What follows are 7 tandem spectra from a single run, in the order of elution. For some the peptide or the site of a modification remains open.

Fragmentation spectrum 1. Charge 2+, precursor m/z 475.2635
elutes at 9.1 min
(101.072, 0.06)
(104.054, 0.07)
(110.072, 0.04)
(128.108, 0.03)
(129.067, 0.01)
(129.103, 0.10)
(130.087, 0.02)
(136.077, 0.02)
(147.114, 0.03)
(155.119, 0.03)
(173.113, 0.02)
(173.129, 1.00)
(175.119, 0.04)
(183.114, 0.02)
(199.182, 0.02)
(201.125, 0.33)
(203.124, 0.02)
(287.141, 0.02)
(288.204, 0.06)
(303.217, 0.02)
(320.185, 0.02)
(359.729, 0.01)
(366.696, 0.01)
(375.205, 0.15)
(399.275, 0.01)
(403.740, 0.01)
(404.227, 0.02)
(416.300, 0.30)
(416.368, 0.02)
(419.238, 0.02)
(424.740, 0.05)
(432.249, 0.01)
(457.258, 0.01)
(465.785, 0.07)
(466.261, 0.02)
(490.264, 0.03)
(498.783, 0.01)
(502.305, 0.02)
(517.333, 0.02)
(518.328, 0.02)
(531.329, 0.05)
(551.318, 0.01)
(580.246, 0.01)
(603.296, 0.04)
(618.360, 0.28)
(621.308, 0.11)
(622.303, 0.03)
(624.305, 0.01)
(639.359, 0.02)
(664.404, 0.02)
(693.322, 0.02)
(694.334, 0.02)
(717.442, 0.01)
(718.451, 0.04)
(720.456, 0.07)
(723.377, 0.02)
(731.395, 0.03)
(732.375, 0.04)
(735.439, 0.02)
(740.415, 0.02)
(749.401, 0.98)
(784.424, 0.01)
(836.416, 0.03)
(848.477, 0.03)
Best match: TVMSDIRK
Match probability: 99%
From protein: Pyridoxal 5'-phosphate synthase subunit PdxS (pdxS, A0A8S0XAI0)
Assignments:
173.13: a2
749.40: y6
201.13: b2
416.30: y3
618.36: y5
375.21: y6²⁺
129.10: y1-H2O
104.05: imm M
424.74: y7²⁺
531.33: y4
732.38: y6-NH3
848.48: y7
731.40: y6-H2O
147.11: y1
466.26: prec-H2O²⁺
183.11: b2-H2O
303.22: y2
130.09: y1-NH3
399.28: y3-NH3
366.70: y6-NH3²⁺

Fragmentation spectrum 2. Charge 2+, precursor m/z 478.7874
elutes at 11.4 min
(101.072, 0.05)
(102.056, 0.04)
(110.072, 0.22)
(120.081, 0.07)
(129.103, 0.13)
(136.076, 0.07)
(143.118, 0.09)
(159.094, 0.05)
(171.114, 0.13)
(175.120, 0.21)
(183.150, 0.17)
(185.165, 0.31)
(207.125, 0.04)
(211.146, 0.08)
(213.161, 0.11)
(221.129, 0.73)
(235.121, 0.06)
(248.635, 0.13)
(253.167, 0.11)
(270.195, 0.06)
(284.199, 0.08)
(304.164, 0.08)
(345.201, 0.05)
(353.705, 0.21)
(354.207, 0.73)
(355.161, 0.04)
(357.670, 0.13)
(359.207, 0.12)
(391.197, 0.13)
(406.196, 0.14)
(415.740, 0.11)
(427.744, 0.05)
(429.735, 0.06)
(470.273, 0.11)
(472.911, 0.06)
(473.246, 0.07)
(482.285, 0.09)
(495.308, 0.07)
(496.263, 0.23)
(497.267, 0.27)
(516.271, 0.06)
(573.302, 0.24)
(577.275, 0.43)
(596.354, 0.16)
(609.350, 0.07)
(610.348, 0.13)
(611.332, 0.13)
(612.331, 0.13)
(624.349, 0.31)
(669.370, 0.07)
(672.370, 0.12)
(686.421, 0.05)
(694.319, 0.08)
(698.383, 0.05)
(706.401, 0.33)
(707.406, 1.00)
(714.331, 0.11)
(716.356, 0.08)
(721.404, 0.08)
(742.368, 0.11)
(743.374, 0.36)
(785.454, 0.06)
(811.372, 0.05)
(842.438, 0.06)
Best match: NRVEGLIR
Match probability: 65%
Assignments:
175.12: y1
470.27: prec-NH3²⁺
669.37: b6
686.42: y6
102.06: imm E
Likely co-fragmented peptide: LRPQEPHWSER, 3+, precursor 478.92. Ions: y2 304.16, y3 391.20, b4 495.31, y4 577.28, b5 624.35, y5 714.33, b6 721.40

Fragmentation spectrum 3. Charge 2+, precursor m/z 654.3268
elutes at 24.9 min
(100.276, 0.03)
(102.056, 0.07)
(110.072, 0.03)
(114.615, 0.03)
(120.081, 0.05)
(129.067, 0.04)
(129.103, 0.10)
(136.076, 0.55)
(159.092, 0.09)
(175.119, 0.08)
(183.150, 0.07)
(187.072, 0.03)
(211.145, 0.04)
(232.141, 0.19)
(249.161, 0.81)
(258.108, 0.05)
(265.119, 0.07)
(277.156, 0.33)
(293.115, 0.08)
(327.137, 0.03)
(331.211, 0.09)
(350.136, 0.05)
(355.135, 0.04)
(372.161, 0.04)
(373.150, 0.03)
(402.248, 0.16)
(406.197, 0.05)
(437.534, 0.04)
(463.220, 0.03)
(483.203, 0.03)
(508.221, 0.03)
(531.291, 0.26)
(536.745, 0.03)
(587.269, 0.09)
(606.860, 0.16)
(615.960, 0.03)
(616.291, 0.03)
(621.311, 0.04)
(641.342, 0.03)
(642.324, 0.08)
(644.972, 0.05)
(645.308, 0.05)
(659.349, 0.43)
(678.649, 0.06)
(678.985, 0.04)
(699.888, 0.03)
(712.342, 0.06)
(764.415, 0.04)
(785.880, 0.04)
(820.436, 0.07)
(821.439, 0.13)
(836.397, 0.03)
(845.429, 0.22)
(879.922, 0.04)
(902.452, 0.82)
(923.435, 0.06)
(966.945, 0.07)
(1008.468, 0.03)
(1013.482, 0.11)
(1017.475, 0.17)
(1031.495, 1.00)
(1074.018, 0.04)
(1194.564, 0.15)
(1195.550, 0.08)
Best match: LYEGWQEAVGR
Match probability: 99%
From protein: Glycerol kinase (glpK, A0A8S0WKX7)
Assignments:
1031.50: y9
902.45: y8
249.16: a2
136.08: imm Y
659.35: y6
277.16: b2
531.29: y5
845.43: y7
232.14: y2
402.25: y4
1194.56: y10
1013.48: y9-H2O
331.21: y3
159.09: imm W
293.12: int(YE)
175.12: y1
642.32: y6-NH3
102.06: imm E
265.12: int(YE-CO)
350.14: int(YEG)
406.20: b3
258.11: int(QE)
187.07: int(EG)
373.15: int(EGW)
641.34: y6-H2O
463.22: b4

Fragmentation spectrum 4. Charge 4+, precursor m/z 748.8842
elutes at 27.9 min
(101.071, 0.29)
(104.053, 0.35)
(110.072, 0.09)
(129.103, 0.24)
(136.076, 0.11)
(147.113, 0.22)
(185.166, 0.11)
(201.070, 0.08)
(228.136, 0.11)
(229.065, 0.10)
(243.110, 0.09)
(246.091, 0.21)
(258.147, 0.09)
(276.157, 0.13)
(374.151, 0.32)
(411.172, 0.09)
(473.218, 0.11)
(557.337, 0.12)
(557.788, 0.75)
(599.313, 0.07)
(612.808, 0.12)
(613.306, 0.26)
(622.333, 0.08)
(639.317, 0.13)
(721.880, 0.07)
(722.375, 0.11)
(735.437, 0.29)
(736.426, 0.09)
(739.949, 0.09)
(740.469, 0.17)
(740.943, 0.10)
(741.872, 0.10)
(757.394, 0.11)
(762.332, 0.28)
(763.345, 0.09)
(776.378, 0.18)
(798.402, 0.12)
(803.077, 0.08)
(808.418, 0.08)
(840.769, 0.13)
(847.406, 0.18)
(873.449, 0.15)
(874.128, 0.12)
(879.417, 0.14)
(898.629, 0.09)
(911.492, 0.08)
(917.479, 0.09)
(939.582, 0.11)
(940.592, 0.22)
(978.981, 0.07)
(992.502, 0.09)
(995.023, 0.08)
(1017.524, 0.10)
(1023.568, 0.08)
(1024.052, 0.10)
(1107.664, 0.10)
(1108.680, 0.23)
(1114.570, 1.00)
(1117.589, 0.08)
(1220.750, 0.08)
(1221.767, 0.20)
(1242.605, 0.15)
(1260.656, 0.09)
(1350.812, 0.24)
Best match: MNQVLEIDHANLTATVQPGLAHTEFSR
Match probability: 99%
From protein: CO dehydrogenase flavoprotein-like, FAD-binding, subdomain 2 (DEACI_0106, A0A8S0VVH4)
Assignments:
1114.57: y10
557.79: y10²⁺
104.05: imm M
374.15: b3
101.07: imm Q
613.31: y11-NH3²⁺
246.09: b2
776.38: y6
847.41: y7
1242.61: y11
840.77: y23³⁺
639.32: y5
612.81: y11-H2O²⁺
228.14: int(QV)
473.22: b4
722.38: y20³⁺
757.39: y14²⁺
229.07: b2-NH3
1017.52: y9
243.11: int(NQ)
1260.66: y23²⁺
110.07: imm H
803.08: y22³⁺
721.88: y13²⁺

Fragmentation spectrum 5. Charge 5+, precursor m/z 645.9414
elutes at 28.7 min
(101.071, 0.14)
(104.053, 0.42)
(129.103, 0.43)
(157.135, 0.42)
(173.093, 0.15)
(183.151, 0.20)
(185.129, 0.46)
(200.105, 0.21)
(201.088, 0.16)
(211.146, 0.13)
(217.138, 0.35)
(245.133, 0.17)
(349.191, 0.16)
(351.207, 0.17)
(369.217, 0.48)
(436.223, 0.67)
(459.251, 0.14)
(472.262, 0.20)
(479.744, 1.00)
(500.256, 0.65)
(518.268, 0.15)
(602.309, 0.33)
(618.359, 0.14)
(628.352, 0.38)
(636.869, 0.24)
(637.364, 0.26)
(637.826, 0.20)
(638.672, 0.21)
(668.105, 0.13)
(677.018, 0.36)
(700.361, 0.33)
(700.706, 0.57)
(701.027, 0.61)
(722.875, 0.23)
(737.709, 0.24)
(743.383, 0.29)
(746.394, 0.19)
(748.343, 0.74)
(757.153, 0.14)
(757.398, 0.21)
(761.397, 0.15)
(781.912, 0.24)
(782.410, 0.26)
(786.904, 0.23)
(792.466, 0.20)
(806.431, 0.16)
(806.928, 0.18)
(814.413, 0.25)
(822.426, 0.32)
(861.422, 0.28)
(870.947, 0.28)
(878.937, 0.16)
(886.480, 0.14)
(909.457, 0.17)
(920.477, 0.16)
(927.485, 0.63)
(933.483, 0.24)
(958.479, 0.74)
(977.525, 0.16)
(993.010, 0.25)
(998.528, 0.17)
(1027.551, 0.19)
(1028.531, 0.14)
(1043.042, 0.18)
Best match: AEALRSEGLAQADAAKAQGLAAAEAERAAGMAR
Match probability: 90%
From protein: Flotillin, C-terminal domain protein (DEACI_0823, A0A8S0WWC2)
Assignments:
927.49: b9
700.71: y22³⁺
104.05: imm M
628.35: b6
677.02: y21³⁺
602.31: y12²⁺
822.43: y17²⁺
743.38: y23³⁺
861.42: y8
814.41: b8
786.90: y16²⁺
722.88: y15²⁺
757.40: b7
638.67: y20³⁺
200.11: int(AAG)
637.83: y13²⁺
998.53: b10
201.09: b2
173.09: a2
101.07: imm Q
886.48: y18²⁺

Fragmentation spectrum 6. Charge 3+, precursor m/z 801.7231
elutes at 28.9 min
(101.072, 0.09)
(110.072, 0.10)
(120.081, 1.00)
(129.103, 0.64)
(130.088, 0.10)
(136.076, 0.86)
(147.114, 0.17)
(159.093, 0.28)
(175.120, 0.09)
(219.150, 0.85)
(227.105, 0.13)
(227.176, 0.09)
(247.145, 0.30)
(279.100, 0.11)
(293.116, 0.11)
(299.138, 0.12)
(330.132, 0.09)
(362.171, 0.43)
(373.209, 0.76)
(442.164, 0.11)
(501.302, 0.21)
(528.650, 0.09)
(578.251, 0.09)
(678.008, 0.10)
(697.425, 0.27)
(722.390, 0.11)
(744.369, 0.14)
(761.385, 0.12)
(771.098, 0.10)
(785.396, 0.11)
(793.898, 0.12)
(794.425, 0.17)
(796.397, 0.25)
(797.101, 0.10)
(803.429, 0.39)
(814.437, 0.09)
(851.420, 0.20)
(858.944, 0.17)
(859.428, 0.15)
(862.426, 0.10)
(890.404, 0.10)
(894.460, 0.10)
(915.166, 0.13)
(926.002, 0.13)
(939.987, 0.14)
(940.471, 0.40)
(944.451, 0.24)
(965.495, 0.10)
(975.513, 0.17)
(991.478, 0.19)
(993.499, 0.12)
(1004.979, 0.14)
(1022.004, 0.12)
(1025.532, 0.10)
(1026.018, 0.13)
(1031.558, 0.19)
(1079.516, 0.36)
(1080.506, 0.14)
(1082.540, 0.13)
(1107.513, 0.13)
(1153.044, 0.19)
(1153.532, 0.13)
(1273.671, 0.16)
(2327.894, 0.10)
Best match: VFDYYEEALNQGYNPVKPEK
Match probability: 90%
From protein: Uncharacterized protein (DEACI_4030, A0A8S0Y0J5)
Assignments:
120.08: imm F
136.08: imm Y
219.15: a2
373.21: y3
129.10: y1-H2O
362.17: b3
247.15: b2
697.43: y6
501.30: y4
1031.56: y9
147.11: y1
1273.67: y11
227.11: int(PE)
793.90: y14²⁺
279.10: int(DY)
293.12: int(YE)
442.16: int(DYY)
785.40: y14-NH3²⁺
130.09: y1-NH3
330.13: int(EEA)
101.07: imm Q

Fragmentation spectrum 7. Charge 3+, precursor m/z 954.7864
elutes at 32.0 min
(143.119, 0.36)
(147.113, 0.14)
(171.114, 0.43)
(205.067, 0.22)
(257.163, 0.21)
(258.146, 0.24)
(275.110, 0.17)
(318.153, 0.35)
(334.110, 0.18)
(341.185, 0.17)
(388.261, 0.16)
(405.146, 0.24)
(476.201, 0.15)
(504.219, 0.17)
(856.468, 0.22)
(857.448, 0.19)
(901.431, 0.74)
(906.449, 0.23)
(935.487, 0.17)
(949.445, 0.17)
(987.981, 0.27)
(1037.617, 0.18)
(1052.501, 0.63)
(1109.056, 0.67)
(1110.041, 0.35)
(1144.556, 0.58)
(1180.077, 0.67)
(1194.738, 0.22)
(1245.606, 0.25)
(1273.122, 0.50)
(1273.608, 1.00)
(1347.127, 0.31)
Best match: AVM(ox)GEAALEYVRPNMGGEDFSAYLQK
Match probability: 90%
From protein: N-acyl-L-amino acid amidohydrolase (DEACI_0801, A0A8S0X6S2)
Assignments:
1109.06: y19²⁺
1180.08: y21²⁺
1052.50: y18²⁺
1144.56: y20²⁺
1273.12: y23²⁺
171.11: b2
143.12: a2
318.15: b3
987.98: y17²⁺
258.15: y2-NH3
405.15: int(M(ox)GEA)
906.45: y16²⁺
205.07: int(M(ox)G)
856.47: y7
257.16: y2-H2O
334.11: int(M(ox)GE)
504.22: b5
388.26: y3
147.11: y1

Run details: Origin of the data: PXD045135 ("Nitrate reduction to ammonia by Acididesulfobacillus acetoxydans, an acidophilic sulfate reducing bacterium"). The sample material stems from Acididesulfobacillus acetoxydans. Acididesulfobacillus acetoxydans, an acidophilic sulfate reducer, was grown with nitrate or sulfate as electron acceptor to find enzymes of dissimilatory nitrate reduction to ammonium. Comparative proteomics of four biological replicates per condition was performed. Conditions of this sample: strain: DSM 29876; material: cells; medium: anoxic basal medium with glycerol and yeast extract; time: mid-exponential phase; treatment: nitrate as electron acceptor (20 mM nitrate). Proteolysis was carried out with trypsin. Measured on Orbitrap Exploris 480 (HCD).